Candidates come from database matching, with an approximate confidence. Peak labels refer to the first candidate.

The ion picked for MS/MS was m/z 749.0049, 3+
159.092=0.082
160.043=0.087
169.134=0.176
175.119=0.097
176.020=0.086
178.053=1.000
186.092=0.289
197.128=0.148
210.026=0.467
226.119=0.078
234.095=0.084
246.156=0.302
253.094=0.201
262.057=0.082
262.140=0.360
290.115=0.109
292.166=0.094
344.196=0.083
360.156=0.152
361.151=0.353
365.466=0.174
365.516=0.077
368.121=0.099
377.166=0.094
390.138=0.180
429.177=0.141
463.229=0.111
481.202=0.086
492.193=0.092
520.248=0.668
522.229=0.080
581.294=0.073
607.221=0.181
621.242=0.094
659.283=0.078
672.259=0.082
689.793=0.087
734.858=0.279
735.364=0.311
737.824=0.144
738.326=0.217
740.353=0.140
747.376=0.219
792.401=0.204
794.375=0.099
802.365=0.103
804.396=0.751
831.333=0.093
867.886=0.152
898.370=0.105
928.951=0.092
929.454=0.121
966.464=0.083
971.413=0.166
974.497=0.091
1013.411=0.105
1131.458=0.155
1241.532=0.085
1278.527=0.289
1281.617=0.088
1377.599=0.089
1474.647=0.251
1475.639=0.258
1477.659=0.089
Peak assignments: {"175.119": "y1+", "360.156": "b3+", "429.177": "b4-H2O+", "463.229": "y5+", "520.248": "y6+", "747.376": "y9+", "804.396": "y10+", "974.497": "y12+"}
Best hit: (-17.03)-QFTSSSSMKGSC(+57.02)GIGGGIGGGSSR (90%)
PTMs: cyclisation to pyroglutamate on the N-terminus and carbamidomethylation on C12
Precursor error: +1.3 ppm
Matched intensity: 19%
Cleavages seen: 7 of 23
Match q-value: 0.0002
Stretches of unproven order: Q1-T3, S4-C12, G13-I14, G16-I18, G20-S23

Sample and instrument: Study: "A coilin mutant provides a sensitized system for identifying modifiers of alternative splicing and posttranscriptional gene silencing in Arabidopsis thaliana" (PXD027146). Species of origin: Arabidopsis thaliana. Sample details: strain: Col-0; material: seedlings; time: 2 weeks old. Protease used: trypsin. Measured on Q Exactive (HCD).